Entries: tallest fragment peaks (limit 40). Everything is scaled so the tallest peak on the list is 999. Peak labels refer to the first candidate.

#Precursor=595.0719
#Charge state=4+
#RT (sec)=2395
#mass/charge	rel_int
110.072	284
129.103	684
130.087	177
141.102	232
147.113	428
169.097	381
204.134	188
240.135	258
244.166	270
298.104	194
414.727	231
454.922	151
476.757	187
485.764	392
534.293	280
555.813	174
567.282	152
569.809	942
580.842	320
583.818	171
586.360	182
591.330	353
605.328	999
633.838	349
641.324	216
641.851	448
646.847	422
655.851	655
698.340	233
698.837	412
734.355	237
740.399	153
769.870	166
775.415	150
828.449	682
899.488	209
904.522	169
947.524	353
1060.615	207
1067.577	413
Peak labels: 147.113 [y1] | 244.166 [y2] | 828.449 [y8] | 414.727 [y8^2] | 899.488 [y9] | 485.764 [b11^2] | 1067.577 [b12] | 534.293 [b12^2] | 569.809 [b13^2] | 605.328 [b14^2] | 655.851 [b15^2] | 775.415 [b18^2] | 129.103 [y1-H2O] | 130.087 [y1-NH3] | 476.757 [b11-H2O^2] | 646.847 [b15-H2O^2] | 141.102 [internal PA-CO] | 169.097 [internal PA] | 240.135 [internal PAA]
Assignment: ARRAASAAGASPAATPAAPESGTIPK [strong, 90%]
Precursor mass error: +3.2 ppm
Backbone bonds with an ion: 9 of 25
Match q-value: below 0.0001
Source protein: Alkyldihydroxyacetonephosphate synthase, peroxisomal (Agps, Q8C0I1)
Position in protein: 47-72
Protein's organism: Mus musculus
Precursor neutral mass: 2376.258 Da
Stretches of unproven order: A1-S11, P16-A17, P19-I24

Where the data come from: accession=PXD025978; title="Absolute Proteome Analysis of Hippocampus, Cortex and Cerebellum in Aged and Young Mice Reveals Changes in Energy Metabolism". Taxon: Mus musculus. Experimental condition: strain: C57BL/10J; extract: SDS lysate, MED FASP LysC and trypsin digest. The digestion used trypsin. Fragmentation was carried out by HCD, with Q Exactive HF as the instrument.